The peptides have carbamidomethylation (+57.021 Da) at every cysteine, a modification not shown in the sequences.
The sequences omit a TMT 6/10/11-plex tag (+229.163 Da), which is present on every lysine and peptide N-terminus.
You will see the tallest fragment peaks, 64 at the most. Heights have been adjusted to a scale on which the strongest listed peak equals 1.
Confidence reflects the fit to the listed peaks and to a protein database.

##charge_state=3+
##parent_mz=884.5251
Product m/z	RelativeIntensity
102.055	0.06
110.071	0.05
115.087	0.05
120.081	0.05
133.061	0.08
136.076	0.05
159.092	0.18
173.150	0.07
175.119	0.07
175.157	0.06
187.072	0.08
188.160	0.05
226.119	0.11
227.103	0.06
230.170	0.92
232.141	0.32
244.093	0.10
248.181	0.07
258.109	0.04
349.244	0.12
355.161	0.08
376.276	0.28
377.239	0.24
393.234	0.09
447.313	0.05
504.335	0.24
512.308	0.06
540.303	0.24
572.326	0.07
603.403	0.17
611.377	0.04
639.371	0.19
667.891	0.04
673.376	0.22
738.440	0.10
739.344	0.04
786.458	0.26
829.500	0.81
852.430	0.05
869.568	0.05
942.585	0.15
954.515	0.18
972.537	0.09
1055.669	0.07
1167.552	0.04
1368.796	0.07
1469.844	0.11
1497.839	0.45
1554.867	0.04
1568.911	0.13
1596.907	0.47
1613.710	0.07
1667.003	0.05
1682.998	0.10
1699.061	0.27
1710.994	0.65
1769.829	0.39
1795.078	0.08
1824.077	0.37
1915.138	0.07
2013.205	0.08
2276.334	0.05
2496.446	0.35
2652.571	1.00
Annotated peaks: 376.276 y1 +K, 447.313 y2 +A, 504.335 y3 +G, 603.403 y4 +V, 829.500 y6 +PE, 942.585 y7 +L, 1055.669 y8 +L, 2013.205 y15, 377.239 b1 +F, 540.303 b2 +Y, 639.371 b3 +V, 738.440 b4 +V, 954.515 b6 +TD, 1368.796 b8 +GK, 1497.839 b9 +E, 1596.907 b10 +V, 1795.078 y13-18, 349.244 a1, 512.308 a2, 611.377 a3, 1469.844 a9, 1568.911 a10, 102.055 immonium E, 120.081 immonium F, 136.076 immonium Y, 230.170 tag ion
Best candidate: FYVVTDGKEVLLPEVGAK
Probability: 99%
Formula: C116[13C]12H206N23[15N]3O33
Theoretical neutral mass: 2650.5554 Da
Error: -0.7 ppm
Explained intensity: 48%
Bonds covered: 14 of 17
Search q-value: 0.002
Protein: Mannosyl-oligosaccharide glucosidase (MOGS, Q13724)
Location: 207-224
Species: Homo sapiens
Measured neutral mass: 2650.553 Da
Specificity: one end was not made by the enzyme
Order taken from the database: T5-D6, G7-K8, P13-E14

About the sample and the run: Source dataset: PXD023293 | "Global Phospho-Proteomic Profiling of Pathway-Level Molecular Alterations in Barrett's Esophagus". Species sampled: Homo sapiens. Recorded for this sample: material: esophageal biopsy; multiplexed: Barrett's esophagus, paired adjacent normal and non-Barrett's control biopsies. Protein cleavage by trypsin. The mass spectrometer used for acquisition was Q Exactive HF-X. Fragments with a clear isotope pattern were recalculated as singly charged ions.